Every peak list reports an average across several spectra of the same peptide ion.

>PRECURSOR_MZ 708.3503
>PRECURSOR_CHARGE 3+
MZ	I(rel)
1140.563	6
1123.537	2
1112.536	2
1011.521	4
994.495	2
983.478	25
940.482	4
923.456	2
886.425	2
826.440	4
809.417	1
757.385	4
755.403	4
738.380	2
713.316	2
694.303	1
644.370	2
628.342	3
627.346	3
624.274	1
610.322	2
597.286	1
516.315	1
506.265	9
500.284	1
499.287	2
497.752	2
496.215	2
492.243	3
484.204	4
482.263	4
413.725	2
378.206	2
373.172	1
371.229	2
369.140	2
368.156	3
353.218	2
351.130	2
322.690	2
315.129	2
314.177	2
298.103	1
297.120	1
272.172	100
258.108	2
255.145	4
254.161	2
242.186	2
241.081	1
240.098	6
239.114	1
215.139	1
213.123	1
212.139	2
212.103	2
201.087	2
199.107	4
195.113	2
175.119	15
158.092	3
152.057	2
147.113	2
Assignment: KLEQQQANAEPEEQIDPR, 99%
Mods: none | Molecular formula: C88H143N27O34 | Theoretical neutral mass: 2122.0291 Da | Share of listed intensity explained: 86% | Bond coverage: 15 of 17
Annotation:
ion	m/z
y1	175.119
y2	272.172
y4	500.284
y5	628.342
y6	757.385
y7	886.425
y8	983.478
y8++	492.243
b2	242.186
b3	371.229
b4	499.287
b5	627.346
b5++	314.177
b6	755.403
b6++	378.206
b7	826.440
b7++	413.725
b8	940.482
b9	1011.521
b9++	506.265
b10	1140.563
y1-NH3	158.092
y2-H2O	254.161
y2-NH3	255.145
b3-H2O	353.218
b4-NH3	482.263
b5-NH3	610.322
b6-NH3	738.380
b7-NH3	809.417
b8-NH3	923.456
b9-NH3	994.495
b9-NH3++	497.752
b10-NH3	1123.537
internal-AE	201.087
internal-EQ-H2O	240.098
internal-EQ	258.108
internal-NAE-H2O	297.120
internal-NAE	315.129
internal-PEEQ	484.204
internal-PEEQI	597.286

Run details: Material from Escherichia coli was analysed. Precursors were fragmented using HCD.